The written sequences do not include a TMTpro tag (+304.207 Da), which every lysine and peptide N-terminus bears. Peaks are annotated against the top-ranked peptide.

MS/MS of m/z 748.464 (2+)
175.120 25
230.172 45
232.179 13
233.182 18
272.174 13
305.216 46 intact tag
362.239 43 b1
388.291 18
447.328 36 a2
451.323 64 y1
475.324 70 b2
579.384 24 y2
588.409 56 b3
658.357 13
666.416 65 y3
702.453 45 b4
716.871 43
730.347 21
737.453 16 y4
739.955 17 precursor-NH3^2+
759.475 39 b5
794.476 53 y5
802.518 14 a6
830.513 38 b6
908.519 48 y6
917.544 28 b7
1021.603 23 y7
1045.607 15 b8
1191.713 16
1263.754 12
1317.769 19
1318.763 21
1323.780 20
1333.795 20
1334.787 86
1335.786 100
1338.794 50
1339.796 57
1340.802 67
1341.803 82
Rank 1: GLLNGASQK
Assignment confidence: 99%
Mods: only the fixed ones; Theoretical neutral mass: 1494.9015 Da; Matched intensity: 49%; Taxon: Mus musculus; Measured neutral mass: 1494.913 Da

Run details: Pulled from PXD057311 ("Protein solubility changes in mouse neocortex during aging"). Material from Mus musculus was analysed. Conditions of this sample: run type: fraction series; material: neocortex; fraction: basic pH fraction 20. Peptides were generated by digestion with trypsin. Instrument: Orbitrap Exploris 480, HCD.